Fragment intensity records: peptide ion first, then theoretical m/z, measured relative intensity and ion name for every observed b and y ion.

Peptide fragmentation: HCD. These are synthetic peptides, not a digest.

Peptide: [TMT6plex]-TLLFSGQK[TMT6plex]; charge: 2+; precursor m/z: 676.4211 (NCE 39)
331.218;100 (b1)
376.276;49 (y1)
444.302;96 (b2)
504.334;14 (y2)
557.386;78 (b3)
561.356;40 (y3)
648.388;59 (y4)
704.454;30 (b4)
791.486;13 (b5)
795.456;47 (y5)
848.508;6 (b6)
908.540;24 (y6)
976.567;8 (b7)
1021.624;14 (y7)

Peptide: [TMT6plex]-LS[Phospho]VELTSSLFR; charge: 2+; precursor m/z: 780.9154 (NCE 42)
175.119;100 (y1)
322.187;11 (y2)
343.254;76 (b1)
609.336;15 (y5)
710.383;23 (y6)
738.364;17 (b4)
823.467;39 (y7)
952.510;25 (y8)
1051.578;19 (y9)

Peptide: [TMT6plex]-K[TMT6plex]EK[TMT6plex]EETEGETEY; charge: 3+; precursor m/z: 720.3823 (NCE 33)
182.081;67 (y1)
294.218;6 (b1^2+)
311.124;8 (y2)
358.739;8 (b2^2+)
412.171;10 (y3)
537.368;6 (b3^2+)
587.428;4 (b1)
601.889;14 (b4^2+)
666.411;24 (b5^2+)
716.471;2 (b2)
716.934;16 (b6^2+)
781.456;35 (b7^2+)
809.966;26 (b8^2+)
874.488;100 (b9^2+)
925.012;49 (b10^2+)
989.533;45 (b11^2+)

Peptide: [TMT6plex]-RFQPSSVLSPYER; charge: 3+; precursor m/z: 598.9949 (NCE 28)
175.119;85 (y1)
193.639;11 (b1^2+)
267.173;9 (b2^2+)
282.642;26 (y4^2+)
304.162;5 (y2)
326.158;7 (y5^2+)
331.203;26 (b3^2+)
379.729;13 (b4^2+)
386.271;6 (b1)
423.245;29 (b5^2+)
466.761;70 (b6^2+)
516.295;85 (b7^2+)
533.340;18 (b2)
564.278;71 (y4)
567.793;2 (y10^2+)
572.837;71 (b8^2+)
616.353;97 (b9^2+)
651.310;100 (y5)
661.398;13 (b3)
664.880;7 (b10^2+)
746.411;24 (b11^2+)
764.394;94 (y6)
810.933;34 (b12^2+)
845.483;6 (b5)
863.462;28 (y7)
932.515;21 (b6)
950.494;43 (y8)
1031.583;21 (b7)
1037.526;18 (y9)
1134.579;30 (y10)
1144.668;7 (b8)
1231.700;12 (b9)
1262.638;3 (y11)
1409.706;2 (y12)

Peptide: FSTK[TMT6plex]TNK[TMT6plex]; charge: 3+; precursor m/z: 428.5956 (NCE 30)
235.108;21 (b2)
245.663;1 (y2^2+)
296.187;2 (y3^2+)
347.210;2 (b4^2+)
376.276;66 (y1)
397.734;2 (b5^2+)
474.816;58 (y4^2+)
490.319;51 (y2)
525.340;100 (y5^2+)
568.856;91 (y6^2+)
591.366;74 (y3)
693.413;3 (b4)